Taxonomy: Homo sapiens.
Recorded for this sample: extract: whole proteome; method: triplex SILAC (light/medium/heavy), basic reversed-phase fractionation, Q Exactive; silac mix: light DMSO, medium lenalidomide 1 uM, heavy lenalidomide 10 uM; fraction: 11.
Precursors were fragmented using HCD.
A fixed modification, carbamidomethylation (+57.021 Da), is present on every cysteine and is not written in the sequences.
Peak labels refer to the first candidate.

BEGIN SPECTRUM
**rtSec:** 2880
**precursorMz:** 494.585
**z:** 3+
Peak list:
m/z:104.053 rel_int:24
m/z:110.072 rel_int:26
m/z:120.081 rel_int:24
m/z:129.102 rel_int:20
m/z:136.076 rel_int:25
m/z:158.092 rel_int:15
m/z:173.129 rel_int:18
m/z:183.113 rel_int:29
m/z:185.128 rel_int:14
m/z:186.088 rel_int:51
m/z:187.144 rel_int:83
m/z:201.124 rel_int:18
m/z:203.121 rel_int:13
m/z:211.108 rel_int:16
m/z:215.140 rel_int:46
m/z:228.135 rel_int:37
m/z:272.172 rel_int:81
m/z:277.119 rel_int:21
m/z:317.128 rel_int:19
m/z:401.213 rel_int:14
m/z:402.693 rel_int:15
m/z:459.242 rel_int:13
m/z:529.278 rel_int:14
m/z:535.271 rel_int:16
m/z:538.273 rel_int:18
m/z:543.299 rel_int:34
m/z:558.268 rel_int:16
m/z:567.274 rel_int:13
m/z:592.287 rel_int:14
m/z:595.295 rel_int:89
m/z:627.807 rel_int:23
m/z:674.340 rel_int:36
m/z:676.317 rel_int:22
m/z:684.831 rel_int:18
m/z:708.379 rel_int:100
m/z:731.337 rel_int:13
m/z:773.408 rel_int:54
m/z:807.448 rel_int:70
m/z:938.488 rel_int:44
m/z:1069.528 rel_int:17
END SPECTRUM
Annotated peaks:
mz,ion
272.172,y2 +PR
401.213,y3 +E
538.273,y4 +H
595.295,y5 +G
708.379,y6 +L
807.448,y7 +V
938.488,y8 +M
1069.528,y9 +M
535.271,y9^2
592.287,y10^2 +N
627.807,y11^2 +A
684.831,y12^2 +N
228.135,b2 +IN
158.092,y1-NH3
676.317,y12-NH3^2
211.108,b2-NH3
186.088,NA internal
317.128,ANM internal
104.053,M immonium
110.072,H immonium
Potential peptides:
* INANMMVLGHEPR (secure)
Mods: none
Neutral mass: 1480.733 Da
Residues the ladder does not order: P12-R13